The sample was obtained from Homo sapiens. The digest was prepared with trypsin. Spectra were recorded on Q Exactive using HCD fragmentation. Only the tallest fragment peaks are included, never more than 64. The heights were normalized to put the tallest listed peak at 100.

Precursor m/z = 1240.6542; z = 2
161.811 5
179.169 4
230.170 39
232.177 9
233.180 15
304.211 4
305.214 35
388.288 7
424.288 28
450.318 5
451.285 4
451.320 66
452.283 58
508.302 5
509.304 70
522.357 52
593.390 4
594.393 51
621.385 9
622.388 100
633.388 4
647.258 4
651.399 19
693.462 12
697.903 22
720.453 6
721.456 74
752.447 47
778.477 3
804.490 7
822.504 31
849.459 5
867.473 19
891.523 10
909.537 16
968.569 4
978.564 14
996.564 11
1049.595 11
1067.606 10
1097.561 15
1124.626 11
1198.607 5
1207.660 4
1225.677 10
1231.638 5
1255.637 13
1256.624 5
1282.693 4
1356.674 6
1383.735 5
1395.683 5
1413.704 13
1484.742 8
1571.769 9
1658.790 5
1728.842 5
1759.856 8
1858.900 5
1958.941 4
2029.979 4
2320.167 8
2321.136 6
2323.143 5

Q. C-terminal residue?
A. That is lysine (K).

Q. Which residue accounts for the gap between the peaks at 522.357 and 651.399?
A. The spacing comes out at 129.042. That corresponds to glutamate (E), residue mass 129.043.

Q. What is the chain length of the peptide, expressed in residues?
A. Residues: 19.

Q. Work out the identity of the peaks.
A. y1 451.320 | y2 522.357 | y3 651.399 | y4 752.447 | y5 867.473 | y7 1097.561 | y8 1198.607 | y9 1255.637 | y10 1356.674 | y11 1413.704 | y12 1484.742 | y13 1571.769 | y14 1658.790 | y15 1759.856 | y16 1858.900 | b1 452.283 | b2 509.304 | b3 622.388 | b4 721.456 | b5 822.504 | b6 909.537 | b7 996.564 | b8 1067.606 | b9 1124.626 | b10 1225.677 | b11 1282.693 | b12 1383.735 | b15 1728.842 | b17 1958.941 | b18 2029.979 | y3-H2O 633.388 | y5-H2O 849.459 | y11-H2O 1395.683 | b5-H2O 804.490 | b6-H2O 891.523 | b7-H2O 978.564 | b8-H2O 1049.595 | b10-H2O 1207.660 | a1 424.288 | a3 594.393 | a4 693.462 | a7 968.569 | parent-H2O 2+ 1231.638 | tag ion 305.214

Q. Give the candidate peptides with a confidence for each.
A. [+304.2071]-FGIVTSSAGTGTTEDTEAK[+304.2071]
Match probability: 99%
Other contenders: none